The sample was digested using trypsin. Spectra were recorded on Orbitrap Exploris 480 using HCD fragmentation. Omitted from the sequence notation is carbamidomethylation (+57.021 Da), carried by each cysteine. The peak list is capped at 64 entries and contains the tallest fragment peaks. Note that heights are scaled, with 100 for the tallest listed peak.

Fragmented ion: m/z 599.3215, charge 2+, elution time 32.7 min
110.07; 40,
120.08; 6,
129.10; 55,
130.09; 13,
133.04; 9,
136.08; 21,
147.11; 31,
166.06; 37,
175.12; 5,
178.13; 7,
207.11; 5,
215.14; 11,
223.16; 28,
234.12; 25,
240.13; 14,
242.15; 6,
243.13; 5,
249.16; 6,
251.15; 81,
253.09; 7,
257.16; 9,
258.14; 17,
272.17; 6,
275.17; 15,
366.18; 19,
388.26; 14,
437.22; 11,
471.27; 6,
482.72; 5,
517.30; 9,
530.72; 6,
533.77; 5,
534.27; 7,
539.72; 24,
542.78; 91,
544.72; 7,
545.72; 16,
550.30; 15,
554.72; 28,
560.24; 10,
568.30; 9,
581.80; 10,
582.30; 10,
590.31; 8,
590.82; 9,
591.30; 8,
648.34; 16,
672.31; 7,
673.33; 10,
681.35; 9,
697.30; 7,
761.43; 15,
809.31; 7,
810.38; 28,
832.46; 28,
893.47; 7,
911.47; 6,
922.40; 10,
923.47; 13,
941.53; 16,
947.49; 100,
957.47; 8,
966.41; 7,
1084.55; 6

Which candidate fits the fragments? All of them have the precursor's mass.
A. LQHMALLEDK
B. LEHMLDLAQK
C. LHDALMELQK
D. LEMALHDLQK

Answer C: LHDALMELQK.

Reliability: 99%
Fragment ions:
mz,ion
147.11,y1
275.17,y2
388.26,y3
517.30,y4
648.34,y5
761.43,y6
832.46,y7
947.49,y8
1084.55,y9
542.78,y9++
251.15,b2
366.18,b3
437.22,b4
550.30,b5
810.38,b7
923.47,b8
129.10,y1-H2O
130.09,y1-NH3
257.16,y2-H2O
258.14,y2-NH3
533.77,y9-H2O++
534.27,y9-NH3++
223.16,a2
215.14,int. EL-CO
242.15,int. LQ
243.13,int. EL
253.09,int. HD
110.07,imm H